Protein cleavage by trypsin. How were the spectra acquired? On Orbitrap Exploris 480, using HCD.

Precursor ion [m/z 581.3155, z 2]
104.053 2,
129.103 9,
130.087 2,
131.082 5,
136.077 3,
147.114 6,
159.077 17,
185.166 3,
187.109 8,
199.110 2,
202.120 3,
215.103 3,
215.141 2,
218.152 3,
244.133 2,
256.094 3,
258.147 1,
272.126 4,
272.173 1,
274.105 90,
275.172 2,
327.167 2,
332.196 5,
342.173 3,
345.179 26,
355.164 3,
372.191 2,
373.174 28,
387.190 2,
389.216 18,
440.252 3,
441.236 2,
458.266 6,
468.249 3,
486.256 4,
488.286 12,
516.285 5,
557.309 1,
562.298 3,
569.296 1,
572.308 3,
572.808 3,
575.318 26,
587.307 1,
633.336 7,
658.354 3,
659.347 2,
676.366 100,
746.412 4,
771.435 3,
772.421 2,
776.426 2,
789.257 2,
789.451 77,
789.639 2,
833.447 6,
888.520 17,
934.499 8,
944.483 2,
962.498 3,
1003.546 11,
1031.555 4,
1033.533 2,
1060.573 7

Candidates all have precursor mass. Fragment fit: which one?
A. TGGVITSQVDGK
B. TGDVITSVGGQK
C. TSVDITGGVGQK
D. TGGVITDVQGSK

B (TGDVITSVGGQK). Counting the matched b and y ions gives 4 for A, 16 for B, 5 for C and 4 for D.

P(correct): 99%
Marked peaks: y1-H2O (129.103), y1-NH3 (130.087), a2 (131.082), y1 (147.114), b2 (159.077), int. SV (187.109), int. DV (215.103), int. IT (215.141), int. SVG (244.133), b3-H2O (256.094), y2-NH3 (258.147), int. GDV (272.126), b3 (274.105), y2 (275.172), y3 (332.196), a4 (345.179), b4-H2O (355.164), y4-NH3 (372.191), b4 (373.174), y4 (389.216), a5 (458.266), b5-H2O (468.249), b5 (486.256), y5 (488.286), y6-H2O (557.309), b6-H2O (569.296), parent-H2O(2+) (572.308), parent-H2O(2+) M+1 (572.808), y6 (575.318), b6 (587.307), y7-H2O (658.354), y7 (676.366), y8-H2O (771.435), y8-NH3 (772.421), y8 (789.451), y9 (888.520), y10 (1003.546), y11 (1060.573)
Likely also present: MPTSIATNATR, charge 2, m/z 581.80; its peaks: y5 (562.298), y6 (633.336), y8 (833.447), y9 (934.499), y10 (1031.555)